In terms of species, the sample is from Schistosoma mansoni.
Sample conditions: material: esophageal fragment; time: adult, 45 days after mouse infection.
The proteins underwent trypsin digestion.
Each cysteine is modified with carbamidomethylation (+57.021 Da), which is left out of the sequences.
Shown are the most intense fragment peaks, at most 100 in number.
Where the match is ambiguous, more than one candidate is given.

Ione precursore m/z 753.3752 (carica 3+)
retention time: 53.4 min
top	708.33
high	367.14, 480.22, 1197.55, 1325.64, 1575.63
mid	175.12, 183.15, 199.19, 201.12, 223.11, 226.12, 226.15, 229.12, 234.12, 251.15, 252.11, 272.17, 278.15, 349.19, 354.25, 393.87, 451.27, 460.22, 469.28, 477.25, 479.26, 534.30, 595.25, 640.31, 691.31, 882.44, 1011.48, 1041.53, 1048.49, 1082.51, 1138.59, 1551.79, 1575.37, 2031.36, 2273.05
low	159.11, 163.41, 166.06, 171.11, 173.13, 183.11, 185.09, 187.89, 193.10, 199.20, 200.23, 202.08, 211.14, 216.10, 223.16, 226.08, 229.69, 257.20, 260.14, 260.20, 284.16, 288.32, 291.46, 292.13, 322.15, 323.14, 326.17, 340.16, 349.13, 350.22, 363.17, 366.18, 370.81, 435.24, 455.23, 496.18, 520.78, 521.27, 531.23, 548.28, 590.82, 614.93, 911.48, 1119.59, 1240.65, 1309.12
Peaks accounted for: b6 (708.33); y10 (1197.55); internal DLHN (480.22); internal HND (367.14); y11 (1325.64); internal LH (251.15); internal PK (226.15); a4 (451.27); y8 (1011.48); y9 (1082.51); b4 (479.26); y5 (640.31); y7 (882.44); b2 (229.12); y2 (278.15); y3 (349.19); a2 (201.12); internal HN (252.11); b6-NH3 (691.31); internal PKK (354.25); y4 (477.25); internal DPKK (469.28); y4-NH3 (460.22); internal DLH (366.18); internal KK (257.20); y2-H2O (260.14); internal LH-CO (223.16); internal YQA (363.17); internal NDPK (455.23); internal YQ (292.13)
Top hit: IDLHNDPKKDAEELYQAMK 99%
Modified residues: none | Molecular formula: C98H156N26O33S | Precursor error: -0.5 ppm | Source protein: Annexin (A0A3Q0KHN3) | Location: 22-40 | Species: Schistosoma mansoni | Order not fixed by the main ion series: I1-D2, L3-H4, N5-D6, P7-K8, E13-L14, M18-K19